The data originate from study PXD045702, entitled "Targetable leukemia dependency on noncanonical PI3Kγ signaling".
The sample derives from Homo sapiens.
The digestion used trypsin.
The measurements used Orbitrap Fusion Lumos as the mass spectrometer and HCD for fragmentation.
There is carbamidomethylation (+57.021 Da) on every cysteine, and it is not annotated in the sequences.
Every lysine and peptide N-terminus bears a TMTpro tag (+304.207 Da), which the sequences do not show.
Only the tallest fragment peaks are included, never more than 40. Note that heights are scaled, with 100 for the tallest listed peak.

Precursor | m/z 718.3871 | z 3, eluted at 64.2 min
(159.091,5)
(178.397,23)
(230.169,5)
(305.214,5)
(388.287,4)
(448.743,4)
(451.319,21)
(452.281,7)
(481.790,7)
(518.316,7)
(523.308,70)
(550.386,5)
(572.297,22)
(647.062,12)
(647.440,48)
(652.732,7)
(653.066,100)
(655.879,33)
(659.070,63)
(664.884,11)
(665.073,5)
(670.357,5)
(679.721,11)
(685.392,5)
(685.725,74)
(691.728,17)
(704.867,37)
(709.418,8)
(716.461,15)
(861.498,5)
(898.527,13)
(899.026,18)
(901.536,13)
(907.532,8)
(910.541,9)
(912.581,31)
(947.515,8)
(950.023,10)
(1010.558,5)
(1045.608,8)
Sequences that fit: {"FIGSPRT[+79.9663]PVS[+79.9663]PVK": 0.98}
Elemental formula: C80[13C]14H157N19[15N]4O29P2; Monoisotopic mass: 2152.1344 Da; Precursor error: +2.4 ppm; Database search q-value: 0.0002; From protein: Ribosomal protein S6 kinase beta-1 (RPS6KB1, P23443); Location: 438-450; Organism: Homo sapiens; Measured neutral mass: 2152.139 Da; Order not fixed by the main ion series: I2-S4, P5-R6, P8-V9
Labelled peaks: {"451.319": "y1", "550.386": "y2", "647.440": "y3", "1010.558": "y6", "452.281": "b1", "709.418": "b4", "481.790": "b6^2", "572.297": "b7^2", "670.357": "b9^2", "716.461": "y4-H3PO4", "448.743": "y5-NH3^2", "912.581": "y6-H3PO4", "1045.608": "b7-H3PO4", "523.308": "b7-H3PO4^2", "704.867": "b10-H3PO4^2", "685.725": "p-H3PO4^3", "305.214": "tag ion"}